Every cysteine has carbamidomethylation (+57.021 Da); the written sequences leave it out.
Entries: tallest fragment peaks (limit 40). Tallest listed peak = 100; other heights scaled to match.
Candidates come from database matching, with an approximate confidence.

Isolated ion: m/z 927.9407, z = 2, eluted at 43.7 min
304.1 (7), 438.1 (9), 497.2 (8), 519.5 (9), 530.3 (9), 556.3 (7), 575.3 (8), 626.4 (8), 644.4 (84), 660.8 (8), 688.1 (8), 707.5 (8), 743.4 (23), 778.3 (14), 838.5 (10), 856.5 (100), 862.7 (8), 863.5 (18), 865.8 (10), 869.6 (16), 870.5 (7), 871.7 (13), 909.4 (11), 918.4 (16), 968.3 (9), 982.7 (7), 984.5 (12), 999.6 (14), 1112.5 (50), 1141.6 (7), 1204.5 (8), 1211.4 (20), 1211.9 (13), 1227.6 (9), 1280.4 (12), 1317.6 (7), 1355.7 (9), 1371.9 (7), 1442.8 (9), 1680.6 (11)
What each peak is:
y_2	304.1
y_4	530.3
y_5	644.4
y_7	856.5
y_8	984.5
y_9	1112.5
y_10	1227.6
y_11	1355.7
y_12	1442.8
y_13++	778.3
b_7	743.4
b_8	871.7
b_9	999.6
b_11	1211.9
b_15	1680.6
y_5-H2O	626.4
y_7-H2O	838.5
b_9-NH3	982.7
Likeliest peptide: AIDLSQDQKPDNPEER [0.99]
Modified residues: none
Formula: C76H123N23O31
Monoisotopic mass: 1853.8755 Da
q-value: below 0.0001
Protein: PPM-type phosphatase domain-containing protein (AB1Y20_020977, A0AB34JK03)
Protein positions: 184-199
Measured neutral mass: 1853.867 Da
Order not fixed by the main ion series: A1-D3, P10-D11, P13-E14

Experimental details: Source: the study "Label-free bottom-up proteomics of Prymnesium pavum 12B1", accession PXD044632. The sample was sourced from Prymnesium parvum. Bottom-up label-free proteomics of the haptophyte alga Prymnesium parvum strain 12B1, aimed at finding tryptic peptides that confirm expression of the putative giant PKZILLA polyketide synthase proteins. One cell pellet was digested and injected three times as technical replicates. Proteolysis: trypsin. Instrument and fragmentation method: Orbitrap Fusion, CID. Expect fragment mass errors of up to 0.5 m/z.